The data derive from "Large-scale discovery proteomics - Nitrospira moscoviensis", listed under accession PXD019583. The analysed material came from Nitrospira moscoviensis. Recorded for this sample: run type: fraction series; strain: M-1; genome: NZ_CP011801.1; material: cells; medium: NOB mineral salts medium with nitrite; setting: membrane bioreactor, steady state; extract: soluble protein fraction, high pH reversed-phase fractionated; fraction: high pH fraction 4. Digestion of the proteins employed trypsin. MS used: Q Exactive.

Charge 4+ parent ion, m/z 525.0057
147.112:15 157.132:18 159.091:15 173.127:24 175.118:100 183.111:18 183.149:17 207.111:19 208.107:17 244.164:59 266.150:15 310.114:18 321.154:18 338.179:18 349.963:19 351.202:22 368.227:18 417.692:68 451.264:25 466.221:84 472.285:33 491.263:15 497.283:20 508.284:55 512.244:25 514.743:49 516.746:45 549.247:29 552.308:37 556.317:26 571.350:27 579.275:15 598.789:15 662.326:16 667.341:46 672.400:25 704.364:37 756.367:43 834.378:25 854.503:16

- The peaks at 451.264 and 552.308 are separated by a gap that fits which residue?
  Gap of 101.044 observed, consistent with residue mass 101.048 for threonine (T).

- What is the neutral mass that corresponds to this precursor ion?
  Computed: 2095.994 Da. Method: (m/z − 1.00728) × 4.

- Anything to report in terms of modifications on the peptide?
  No reportable modification.

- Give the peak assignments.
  {"y1": 175.118, "y2": 338.179, "y3": 451.264, "y4": 552.308, "y5": 667.341, "b3": 310.114, "b8": 834.378, "b8²⁺": 417.692, "b9²⁺": 466.221, "b10²⁺": 514.743, "b12²⁺": 598.789, "y2-NH3": 321.154, "int PAP": 266.150}

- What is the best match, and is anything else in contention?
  {"DGHAERPAPPPASFDTLYR": 0.99}